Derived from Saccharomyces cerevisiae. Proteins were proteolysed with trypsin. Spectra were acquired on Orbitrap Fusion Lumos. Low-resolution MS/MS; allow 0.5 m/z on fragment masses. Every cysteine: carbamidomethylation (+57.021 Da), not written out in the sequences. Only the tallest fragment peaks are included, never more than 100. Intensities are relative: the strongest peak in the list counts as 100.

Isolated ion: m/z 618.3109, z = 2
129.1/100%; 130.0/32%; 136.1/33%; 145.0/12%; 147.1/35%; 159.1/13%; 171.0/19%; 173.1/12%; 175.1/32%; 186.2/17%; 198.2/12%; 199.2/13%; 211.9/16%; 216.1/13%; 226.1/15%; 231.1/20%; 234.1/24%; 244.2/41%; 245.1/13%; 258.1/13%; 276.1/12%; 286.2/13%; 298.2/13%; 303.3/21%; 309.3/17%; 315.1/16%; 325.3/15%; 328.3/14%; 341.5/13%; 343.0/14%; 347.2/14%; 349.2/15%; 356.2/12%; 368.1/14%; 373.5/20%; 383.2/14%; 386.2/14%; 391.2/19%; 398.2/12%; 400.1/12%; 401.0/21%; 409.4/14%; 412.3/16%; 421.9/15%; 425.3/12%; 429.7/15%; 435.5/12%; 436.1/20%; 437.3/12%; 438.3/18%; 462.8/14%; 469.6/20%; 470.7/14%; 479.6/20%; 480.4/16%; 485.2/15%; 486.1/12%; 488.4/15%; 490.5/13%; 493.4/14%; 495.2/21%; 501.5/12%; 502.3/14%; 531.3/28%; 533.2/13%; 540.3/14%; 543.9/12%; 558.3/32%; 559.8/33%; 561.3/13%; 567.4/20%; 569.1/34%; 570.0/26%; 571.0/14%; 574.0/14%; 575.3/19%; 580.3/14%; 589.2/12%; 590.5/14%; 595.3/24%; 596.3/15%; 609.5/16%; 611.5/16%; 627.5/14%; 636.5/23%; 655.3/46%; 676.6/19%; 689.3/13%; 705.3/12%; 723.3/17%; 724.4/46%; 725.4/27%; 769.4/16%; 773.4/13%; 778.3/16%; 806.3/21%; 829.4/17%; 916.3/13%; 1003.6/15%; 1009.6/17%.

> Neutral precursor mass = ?
The neutral mass is 1234.607 Da, from (m/z − 1.00728) × 2.

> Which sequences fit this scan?
1. KDGLPS(+79.97)PNLSK - 0.99

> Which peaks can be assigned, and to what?
129.1 -> y_1-H2O, 147.1 -> y_1, 216.1 -> a_2 or y_2-H2O, 226.1 -> b_2-H2O, 234.1 -> y_2, 244.2 -> b_2, 347.2 -> y_3, 386.2 -> a_4, 540.3 -> y_5-H2O, 558.3 -> y_5, 569.1 -> p-H3PO4^2, 580.3 -> b_6-H3PO4, 609.5 -> p-H2O^2, 724.4 -> y_7-H3PO4, 1009.6 -> y_10-H3PO4

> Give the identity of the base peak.
You are looking at y_1-H2O at m/z 129.1, which corresponds to the last residue (K), charge 1+ after loss of water.